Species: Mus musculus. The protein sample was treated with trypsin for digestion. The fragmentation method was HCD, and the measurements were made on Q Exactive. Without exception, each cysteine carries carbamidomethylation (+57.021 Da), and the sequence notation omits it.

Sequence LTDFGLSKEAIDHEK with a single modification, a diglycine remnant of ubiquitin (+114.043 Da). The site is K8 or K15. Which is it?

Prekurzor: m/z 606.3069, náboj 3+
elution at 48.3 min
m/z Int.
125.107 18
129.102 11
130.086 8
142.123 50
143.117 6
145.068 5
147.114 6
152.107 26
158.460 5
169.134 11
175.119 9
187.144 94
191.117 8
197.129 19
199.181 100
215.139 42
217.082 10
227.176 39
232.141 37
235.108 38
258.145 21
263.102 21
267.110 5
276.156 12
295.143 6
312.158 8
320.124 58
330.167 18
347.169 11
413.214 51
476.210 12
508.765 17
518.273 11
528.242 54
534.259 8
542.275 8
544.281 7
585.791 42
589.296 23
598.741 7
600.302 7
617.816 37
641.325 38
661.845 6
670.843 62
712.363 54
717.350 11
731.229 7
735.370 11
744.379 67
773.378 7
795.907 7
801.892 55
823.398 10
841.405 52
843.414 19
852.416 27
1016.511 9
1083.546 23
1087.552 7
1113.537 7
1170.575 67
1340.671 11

A modification at K8 accounts for y4+ at 528.242, y6+ at 712.363 and y7+ at 841.405, whereas one at K15 does not. The answer is K8, corresponding to LTDFGLSK[+114.0429]EAIDHEK.

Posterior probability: 0.99
Peaks accounted for:
y1-H2O+	129.102
y1-NH3+	130.086
y1+	147.114
a2+	187.144
b2-H2O+	197.129
b2+	215.139
int(TD)	217.082
int(DF-CO)	235.108
y2-H2O+	258.145
int(DF)	263.102
int(HE)	267.110
y2+	276.156
b3-H2O+	312.158
int(DFG)	320.124
b3+	330.167
y3+	413.214
y4+	528.242
b5+	534.259
y8++	542.275
y9++	585.791
precursor-H2O+++	600.302
y5+	641.325
y11-H2O++	661.845
y11++	670.843
y6+	712.363
y12-H2O++	735.370
y12++	744.379
y13++	801.892
y7-H2O+	823.398
y7+	841.405
y14-H2O++	843.414
y14++	852.416
y8+	1083.546
b9-H2O+	1087.552
y9+	1170.575
y11+	1340.671